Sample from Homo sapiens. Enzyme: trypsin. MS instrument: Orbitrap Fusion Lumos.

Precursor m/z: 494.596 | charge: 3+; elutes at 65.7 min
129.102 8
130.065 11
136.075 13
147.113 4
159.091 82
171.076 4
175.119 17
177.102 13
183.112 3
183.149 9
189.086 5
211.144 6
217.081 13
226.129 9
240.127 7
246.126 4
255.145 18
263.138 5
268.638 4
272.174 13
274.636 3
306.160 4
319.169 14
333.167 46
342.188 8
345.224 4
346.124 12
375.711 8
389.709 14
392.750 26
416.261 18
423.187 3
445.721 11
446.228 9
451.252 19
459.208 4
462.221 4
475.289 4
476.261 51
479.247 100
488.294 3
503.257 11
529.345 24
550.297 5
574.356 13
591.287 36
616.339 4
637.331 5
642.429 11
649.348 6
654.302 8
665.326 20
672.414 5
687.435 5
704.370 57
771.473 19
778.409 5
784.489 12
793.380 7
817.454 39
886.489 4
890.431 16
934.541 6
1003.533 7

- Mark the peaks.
  y1+ (175.12) | y2+ (272.17) | y4+ (476.26) | y5+ (591.29) | y6+ (704.37) | y7+ (817.45) | y8+ (1003.53) | b3+ (342.19) | b4+ (479.25) | b4++ (240.13) | b5+ (665.33) | b5++ (333.17) | b6+ (778.41) | b6++ (389.71) | y2-NH3+ (255.15) | b4-NH3+ (462.22) | a4+ (451.25) | a5+ (637.33) | immonium W (159.09)

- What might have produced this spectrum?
  RGQHWLLDGFPR
ID confidence: confident, 99%